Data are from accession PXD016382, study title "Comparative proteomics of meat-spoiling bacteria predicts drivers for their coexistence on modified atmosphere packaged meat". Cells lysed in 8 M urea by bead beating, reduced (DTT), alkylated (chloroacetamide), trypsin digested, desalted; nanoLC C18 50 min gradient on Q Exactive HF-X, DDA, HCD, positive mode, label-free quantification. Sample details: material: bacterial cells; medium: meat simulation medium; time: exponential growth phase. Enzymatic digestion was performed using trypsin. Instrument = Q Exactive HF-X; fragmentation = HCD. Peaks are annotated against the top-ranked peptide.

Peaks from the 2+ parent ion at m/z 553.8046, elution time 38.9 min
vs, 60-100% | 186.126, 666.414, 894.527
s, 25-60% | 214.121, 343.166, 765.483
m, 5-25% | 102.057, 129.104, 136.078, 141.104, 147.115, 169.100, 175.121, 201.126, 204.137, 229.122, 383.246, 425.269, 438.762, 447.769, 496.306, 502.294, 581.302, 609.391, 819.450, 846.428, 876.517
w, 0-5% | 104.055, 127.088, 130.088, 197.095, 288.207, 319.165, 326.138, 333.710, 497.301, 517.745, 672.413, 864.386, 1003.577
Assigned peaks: 147.115 y1; 204.137 y2; 672.413 y6; 819.450 y7; 130.088 y1-NH3; 104.055 M immonium
Call: STVM(ox)LNQLGK
Confidence: 90%
Share of listed intensity explained: 6%
Bonds covered: 4 of 9
Residues whose order the peaks leave open: S1-V3, L5-L8